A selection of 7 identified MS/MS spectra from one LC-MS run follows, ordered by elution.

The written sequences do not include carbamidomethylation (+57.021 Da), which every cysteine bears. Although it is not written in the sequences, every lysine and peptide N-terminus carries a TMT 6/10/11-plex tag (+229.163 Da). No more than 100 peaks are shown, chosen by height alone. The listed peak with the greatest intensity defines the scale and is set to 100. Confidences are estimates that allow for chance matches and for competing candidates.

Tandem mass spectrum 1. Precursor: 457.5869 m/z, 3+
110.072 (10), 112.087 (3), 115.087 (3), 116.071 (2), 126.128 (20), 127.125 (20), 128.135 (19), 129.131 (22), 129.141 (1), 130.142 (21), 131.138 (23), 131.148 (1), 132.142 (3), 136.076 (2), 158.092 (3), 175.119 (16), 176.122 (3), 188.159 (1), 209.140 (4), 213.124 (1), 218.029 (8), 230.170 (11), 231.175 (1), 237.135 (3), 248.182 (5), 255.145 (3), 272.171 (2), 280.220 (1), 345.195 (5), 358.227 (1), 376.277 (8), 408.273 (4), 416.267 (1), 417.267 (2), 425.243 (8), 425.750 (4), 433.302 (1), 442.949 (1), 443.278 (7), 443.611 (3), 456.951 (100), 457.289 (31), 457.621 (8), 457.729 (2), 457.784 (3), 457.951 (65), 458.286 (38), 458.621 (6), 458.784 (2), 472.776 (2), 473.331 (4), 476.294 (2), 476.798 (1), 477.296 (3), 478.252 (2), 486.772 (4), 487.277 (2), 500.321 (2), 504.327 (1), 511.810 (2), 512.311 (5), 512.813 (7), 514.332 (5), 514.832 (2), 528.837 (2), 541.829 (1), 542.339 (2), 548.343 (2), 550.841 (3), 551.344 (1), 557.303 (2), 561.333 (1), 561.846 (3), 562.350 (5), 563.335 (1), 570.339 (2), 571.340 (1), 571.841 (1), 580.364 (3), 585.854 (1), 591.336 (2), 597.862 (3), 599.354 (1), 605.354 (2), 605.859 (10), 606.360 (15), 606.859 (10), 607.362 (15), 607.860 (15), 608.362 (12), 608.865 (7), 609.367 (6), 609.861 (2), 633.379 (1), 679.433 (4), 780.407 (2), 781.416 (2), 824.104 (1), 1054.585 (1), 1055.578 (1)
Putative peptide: M(ox)TIM(ox)EQK
Conf.: 0.90
Annotated peaks: 131.138 (reporter), 129.131 (reporter), 130.142 (reporter), 126.128 (reporter), 127.125 (reporter), 128.135 (reporter), 230.170 (intact tag), 376.277 (y1), 132.142 (reporter 13C), 591.336 (b3), 478.252 (b2), 780.407 (y4), 781.416 (y4 13C), 633.379 (y3), 231.175 (intact tag 13C), 129.141 (reporter), 131.148 (reporter), 563.335 (a3), 504.327 (y2)

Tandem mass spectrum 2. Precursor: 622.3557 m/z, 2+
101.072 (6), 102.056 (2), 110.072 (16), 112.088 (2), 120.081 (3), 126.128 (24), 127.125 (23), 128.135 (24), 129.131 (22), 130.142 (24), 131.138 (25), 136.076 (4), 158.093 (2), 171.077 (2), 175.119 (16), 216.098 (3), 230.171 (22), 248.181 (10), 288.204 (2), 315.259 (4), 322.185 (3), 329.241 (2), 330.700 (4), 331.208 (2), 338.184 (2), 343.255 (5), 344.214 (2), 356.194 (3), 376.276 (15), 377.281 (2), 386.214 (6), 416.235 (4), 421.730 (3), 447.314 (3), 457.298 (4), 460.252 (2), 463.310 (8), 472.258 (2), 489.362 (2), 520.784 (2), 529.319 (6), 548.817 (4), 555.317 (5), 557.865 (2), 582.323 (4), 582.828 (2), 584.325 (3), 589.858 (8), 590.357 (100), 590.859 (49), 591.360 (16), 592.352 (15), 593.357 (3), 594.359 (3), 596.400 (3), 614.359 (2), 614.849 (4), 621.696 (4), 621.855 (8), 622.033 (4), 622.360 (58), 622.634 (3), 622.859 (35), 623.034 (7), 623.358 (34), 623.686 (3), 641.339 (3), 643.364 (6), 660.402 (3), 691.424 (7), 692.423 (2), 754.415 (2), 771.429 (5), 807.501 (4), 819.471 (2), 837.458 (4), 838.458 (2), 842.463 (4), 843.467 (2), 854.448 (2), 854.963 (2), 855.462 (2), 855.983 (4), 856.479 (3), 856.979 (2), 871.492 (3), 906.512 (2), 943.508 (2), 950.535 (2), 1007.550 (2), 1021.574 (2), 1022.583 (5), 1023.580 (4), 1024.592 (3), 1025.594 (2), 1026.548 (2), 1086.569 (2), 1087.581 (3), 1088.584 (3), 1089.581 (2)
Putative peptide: LM(ox)LGPNPTR
Conf.: 0.90
Annotated peaks: 590.357 (p-CH4SO 2+), 622.360 (p 2+), 590.859 (p-CH4SO 2+ 13C), 622.859 (p 2+ 13C), 623.358 (p 2+ 13C2), 131.138 (reporter), 130.142 (reporter), 126.128 (reporter), 128.135 (reporter), 127.125 (reporter), 129.131 (reporter), 230.171 (intact tag), 591.360 (p-CH4SO 2+ 13C2), 175.119 (y1), 343.255 (b1), 315.259 (a1), 837.458 (y8-CH4SO), 356.194 (y3-NH3), 584.325 (y5), 660.402 (b4), 871.492 (b6), 596.400 (b4-CH4SO), 641.339 (y6), 112.088 (Imm-R-NH3), 754.415 (y7), 950.535 (b7-H2O), 158.093 (y1-NH3), 838.458 (y8-CH4SO 13C), 854.448 (b6-NH3)

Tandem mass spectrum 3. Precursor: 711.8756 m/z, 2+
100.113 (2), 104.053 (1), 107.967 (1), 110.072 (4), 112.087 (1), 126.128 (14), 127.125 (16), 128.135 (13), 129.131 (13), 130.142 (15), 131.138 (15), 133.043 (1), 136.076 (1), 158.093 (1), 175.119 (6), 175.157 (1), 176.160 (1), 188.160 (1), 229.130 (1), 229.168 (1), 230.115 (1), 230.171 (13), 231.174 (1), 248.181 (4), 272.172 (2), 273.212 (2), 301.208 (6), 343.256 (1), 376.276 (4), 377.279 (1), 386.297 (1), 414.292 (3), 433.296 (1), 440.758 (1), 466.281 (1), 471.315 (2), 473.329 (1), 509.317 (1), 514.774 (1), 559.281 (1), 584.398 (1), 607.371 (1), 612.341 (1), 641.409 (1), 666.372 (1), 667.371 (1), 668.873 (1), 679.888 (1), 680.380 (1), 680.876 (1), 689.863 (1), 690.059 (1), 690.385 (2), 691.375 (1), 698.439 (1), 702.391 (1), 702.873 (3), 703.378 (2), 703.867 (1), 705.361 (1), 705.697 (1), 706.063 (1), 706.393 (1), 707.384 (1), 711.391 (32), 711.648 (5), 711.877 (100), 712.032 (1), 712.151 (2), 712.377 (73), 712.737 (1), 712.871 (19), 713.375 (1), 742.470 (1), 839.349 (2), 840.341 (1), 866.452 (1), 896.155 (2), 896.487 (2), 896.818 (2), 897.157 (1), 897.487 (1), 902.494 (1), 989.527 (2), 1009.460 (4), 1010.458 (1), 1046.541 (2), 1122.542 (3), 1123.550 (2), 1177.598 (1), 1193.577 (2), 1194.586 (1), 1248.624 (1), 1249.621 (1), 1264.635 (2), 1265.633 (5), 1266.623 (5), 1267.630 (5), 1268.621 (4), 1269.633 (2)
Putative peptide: ALGLGTCSGMAR
Conf.: 0.99
Annotated peaks: 711.877 (p 2+), 712.377 (p 2+ 13C), 127.125 (reporter), 131.138 (reporter), 130.142 (reporter), 126.128 (reporter), 129.131 (reporter), 230.171 (intact tag), 128.135 (reporter), 175.119 (y1), 301.208 (b1), 1009.460 (y10), 414.292 (b2), 702.873 (p-H2O 2+), 1122.542 (y11), 839.349 (y8), 273.212 (a1), 471.315 (b3), 703.378 (p-H2O 2+ 13C), 1123.550 (y11 13C), 989.527 (b8), 1046.541 (b9), 1010.458 (y10 13C), 584.398 (b4), 112.087 (Imm-R-NH3), 104.053 (Imm-M), 1177.598 (b10), 231.174 (intact tag 13C), 229.130 (y2-NH3), 742.470 (b6), 386.297 (a2), 1249.621 (b11 13C), 1248.624 (b11), 158.093 (y1-NH3), 133.043 (Imm-C(cam)), 641.409 (b5), 902.494 (b7)

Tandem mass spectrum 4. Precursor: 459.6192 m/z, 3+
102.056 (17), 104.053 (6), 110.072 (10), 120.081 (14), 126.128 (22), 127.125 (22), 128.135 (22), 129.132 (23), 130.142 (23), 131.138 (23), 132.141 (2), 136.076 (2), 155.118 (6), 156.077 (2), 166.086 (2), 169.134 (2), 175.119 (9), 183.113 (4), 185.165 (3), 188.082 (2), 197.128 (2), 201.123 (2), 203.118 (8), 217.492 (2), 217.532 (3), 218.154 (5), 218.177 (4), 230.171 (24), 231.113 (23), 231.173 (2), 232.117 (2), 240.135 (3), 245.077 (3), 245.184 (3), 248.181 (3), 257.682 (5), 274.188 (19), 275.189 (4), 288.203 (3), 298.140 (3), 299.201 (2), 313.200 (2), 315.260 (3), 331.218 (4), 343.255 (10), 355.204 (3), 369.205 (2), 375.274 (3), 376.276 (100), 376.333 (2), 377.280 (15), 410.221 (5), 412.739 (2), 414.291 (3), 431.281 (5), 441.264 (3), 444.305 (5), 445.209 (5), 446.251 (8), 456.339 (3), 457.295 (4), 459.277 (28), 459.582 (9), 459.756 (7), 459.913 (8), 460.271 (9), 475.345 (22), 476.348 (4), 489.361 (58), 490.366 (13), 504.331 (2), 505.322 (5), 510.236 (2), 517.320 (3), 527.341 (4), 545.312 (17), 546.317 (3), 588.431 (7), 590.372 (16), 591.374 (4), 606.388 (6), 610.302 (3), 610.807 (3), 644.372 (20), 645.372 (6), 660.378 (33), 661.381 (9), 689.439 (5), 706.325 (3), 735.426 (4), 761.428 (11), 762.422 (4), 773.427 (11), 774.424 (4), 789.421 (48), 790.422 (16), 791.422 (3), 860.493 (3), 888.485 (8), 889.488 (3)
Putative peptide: LTTDEVIK
Conf.: 0.95
Annotated peaks: 376.276 (y1), 489.361 (y2), 789.421 (b5), 660.378 (b4), 230.171 (intact tag), 130.142 (reporter), 131.138 (reporter), 129.132 (reporter), 127.125 (reporter), 128.135 (reporter), 126.128 (reporter), 102.056 (Imm-E), 790.422 (b5 13C), 377.280 (y1 13C), 490.366 (y2 13C), 761.428 (a5), 343.255 (b1), 661.381 (b4 13C), 888.485 (b6), 588.431 (y3), 444.305 (b2), 527.341 (b3-H2O), 791.422 (b5 13C2), 315.260 (a1), 245.184 (y2 2+), 889.488 (b6 13C), 860.493 (a6), 132.141 (reporter 13C), 231.173 (intact tag 13C)
Likely co-fragmented peptide: SEVVEMVK, 3+, precursor 460.27. Ions: 475.345 (y2), 545.312 (b3), 606.388 (y3), 735.426 (y4), 773.427 (b5)

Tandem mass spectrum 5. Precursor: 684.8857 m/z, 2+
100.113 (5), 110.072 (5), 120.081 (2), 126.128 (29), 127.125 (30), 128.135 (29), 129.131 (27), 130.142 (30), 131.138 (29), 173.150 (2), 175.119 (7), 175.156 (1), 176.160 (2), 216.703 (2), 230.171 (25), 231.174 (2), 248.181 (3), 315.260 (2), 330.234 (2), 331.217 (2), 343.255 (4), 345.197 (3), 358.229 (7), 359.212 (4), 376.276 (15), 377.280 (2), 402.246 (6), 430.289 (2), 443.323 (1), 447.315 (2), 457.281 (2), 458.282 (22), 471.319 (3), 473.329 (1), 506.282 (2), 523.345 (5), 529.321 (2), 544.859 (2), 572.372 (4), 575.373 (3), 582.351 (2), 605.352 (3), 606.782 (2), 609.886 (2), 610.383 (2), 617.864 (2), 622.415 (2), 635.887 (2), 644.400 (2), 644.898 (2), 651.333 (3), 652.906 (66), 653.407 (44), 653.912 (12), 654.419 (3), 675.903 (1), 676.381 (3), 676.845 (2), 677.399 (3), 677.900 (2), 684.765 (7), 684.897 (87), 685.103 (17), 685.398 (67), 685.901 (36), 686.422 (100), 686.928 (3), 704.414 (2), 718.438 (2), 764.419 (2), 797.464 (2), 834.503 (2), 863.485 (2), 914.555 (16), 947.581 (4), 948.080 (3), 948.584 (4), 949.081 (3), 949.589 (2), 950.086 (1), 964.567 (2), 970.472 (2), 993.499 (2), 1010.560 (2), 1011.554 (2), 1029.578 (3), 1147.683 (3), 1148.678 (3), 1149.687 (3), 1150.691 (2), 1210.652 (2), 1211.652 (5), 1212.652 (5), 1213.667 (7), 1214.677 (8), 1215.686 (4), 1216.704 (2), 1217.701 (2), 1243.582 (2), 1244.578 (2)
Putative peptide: EFVICDK
Conf.: 0.90
Annotated peaks: 130.142 (reporter), 127.125 (reporter), 131.138 (reporter), 126.128 (reporter), 128.135 (reporter), 129.131 (reporter), 230.171 (intact tag), 376.276 (y1), 359.212 (b1), 676.381 (p-NH3 2+), 605.352 (b3), 651.333 (y3), 506.282 (b2), 1011.554 (y6 13C), 993.499 (b6), 331.217 (a1), 231.174 (intact tag 13C), 377.280 (y1 13C), 764.419 (y4), 1010.560 (y6), 120.081 (Imm-F), 718.438 (b4), 863.485 (y5)

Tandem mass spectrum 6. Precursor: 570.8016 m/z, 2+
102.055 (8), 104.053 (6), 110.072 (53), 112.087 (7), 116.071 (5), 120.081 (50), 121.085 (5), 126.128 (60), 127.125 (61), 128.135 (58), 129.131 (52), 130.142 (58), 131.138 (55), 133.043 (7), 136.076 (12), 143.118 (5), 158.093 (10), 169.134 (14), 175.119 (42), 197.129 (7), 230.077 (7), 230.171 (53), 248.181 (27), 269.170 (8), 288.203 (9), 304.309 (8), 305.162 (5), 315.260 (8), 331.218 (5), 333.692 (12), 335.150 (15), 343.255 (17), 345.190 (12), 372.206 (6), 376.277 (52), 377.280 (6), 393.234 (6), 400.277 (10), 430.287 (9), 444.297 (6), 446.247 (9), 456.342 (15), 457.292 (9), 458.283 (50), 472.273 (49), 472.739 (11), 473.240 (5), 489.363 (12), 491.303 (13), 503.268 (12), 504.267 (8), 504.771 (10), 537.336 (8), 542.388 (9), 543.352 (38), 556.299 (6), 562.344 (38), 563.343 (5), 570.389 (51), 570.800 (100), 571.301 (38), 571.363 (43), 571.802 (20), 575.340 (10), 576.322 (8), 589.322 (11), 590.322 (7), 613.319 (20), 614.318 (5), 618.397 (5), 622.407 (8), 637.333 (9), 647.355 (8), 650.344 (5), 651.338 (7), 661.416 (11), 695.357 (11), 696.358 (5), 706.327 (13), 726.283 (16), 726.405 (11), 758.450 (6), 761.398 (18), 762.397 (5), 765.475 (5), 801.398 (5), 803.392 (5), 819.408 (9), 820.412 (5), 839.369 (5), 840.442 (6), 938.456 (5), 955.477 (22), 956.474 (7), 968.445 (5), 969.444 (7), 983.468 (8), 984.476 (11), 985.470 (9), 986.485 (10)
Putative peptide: DTMEFIR
Conf.: 0.90
Annotated peaks: 570.800 (p 2+), 127.125 (reporter), 126.128 (reporter), 128.135 (reporter), 130.142 (reporter), 131.138 (reporter), 230.171 (intact tag), 129.131 (reporter), 120.081 (Imm-F), 175.119 (y1), 571.301 (p 2+ 13C), 571.802 (p 2+ 13C2), 706.327 (b4), 345.190 (b1), 695.357 (y5), 158.093 (y1-NH3), 446.247 (b2), 288.203 (y2), 102.055 (Imm-E), 112.087 (Imm-R-NH3), 104.053 (Imm-M), 696.358 (y5 13C), 121.085 (Imm-F 13C)
Likely co-fragmented peptide: ASSTANLIFEDCR, 3+, precursor 571.62. Ions: 335.150 (y2), 576.322 (b4), 647.355 (b5), 726.283 (y5), 761.398 (b6), 839.369 (y6)

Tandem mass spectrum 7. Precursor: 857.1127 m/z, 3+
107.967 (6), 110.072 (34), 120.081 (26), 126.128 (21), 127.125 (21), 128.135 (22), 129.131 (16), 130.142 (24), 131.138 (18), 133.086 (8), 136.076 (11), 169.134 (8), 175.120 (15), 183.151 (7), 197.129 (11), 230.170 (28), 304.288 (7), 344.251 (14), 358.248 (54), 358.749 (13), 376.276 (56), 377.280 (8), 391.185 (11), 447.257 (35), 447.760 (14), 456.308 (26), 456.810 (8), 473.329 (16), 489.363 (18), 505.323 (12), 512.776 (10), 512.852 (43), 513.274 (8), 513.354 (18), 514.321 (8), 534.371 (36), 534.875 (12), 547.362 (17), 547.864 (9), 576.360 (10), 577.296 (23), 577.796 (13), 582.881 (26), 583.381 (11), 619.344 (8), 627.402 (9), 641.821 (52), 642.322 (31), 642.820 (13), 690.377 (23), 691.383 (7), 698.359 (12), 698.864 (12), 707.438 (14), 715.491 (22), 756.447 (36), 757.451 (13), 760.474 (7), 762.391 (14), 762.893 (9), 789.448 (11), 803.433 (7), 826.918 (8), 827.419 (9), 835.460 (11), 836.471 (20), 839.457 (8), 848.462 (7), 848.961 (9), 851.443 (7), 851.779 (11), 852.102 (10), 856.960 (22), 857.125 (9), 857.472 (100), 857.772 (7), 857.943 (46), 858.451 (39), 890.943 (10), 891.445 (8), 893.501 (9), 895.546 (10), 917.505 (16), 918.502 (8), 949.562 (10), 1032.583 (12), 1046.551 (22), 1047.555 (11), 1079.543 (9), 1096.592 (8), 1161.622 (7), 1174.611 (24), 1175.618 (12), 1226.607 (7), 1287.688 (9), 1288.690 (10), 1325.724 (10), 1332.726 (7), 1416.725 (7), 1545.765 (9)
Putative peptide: NAVLEHMEELQEQVATLTER
Conf.: 0.99
Annotated peaks: 641.821 (b9 2+), 756.447 (b5), 447.257 (b6 2+), 110.072 (Imm-H), 642.322 (b9 2+ 13C), 230.170 (intact tag), 130.142 (reporter), 1174.611 (y10), 577.296 (b8 2+), 690.377 (y6), 1046.551 (y9), 128.135 (reporter), 126.128 (reporter), 127.125 (reporter), 131.138 (reporter), 917.505 (y8), 129.131 (reporter), 175.120 (y1), 447.760 (b6 2+ 13C), 762.391 (b11 2+), 577.796 (b8 2+ 13C), 642.820 (b9 2+ 13C2), 757.451 (b5 13C), 1175.618 (y10 13C), 698.359 (b10 2+), 698.864 (b10 2+ 13C), 1047.555 (y9 13C), 789.448 (y7), 851.779 (p-NH3 3+ 13C), 512.776 (b7 2+), 1288.690 (y11 13C), 890.943 (b13 2+), 627.402 (b4), 893.501 (b6), 1287.688 (y11), 827.419 (b12 2+ 13C), 762.893 (b11 2+ 13C), 1545.765 (y13), 891.445 (b13 2+ 13C), 513.274 (b7 2+ 13C), 918.502 (y8 13C), 619.344 (y5), 826.918 (b12 2+), 514.321 (b3), 1416.725 (y12), 851.443 (p-NH3 3+), 691.383 (y6 13C)

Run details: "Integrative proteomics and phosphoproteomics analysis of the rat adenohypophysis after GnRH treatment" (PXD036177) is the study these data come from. The sample was taken from Rattus norvegicus. Experimental condition: material: adenohypophysis; multiplexed conditions: negative control and GnRH (gonadorelin) treated. Digestion was done with trypsin. Acquisition details: instrument Q Exactive HF, fragmentation HCD.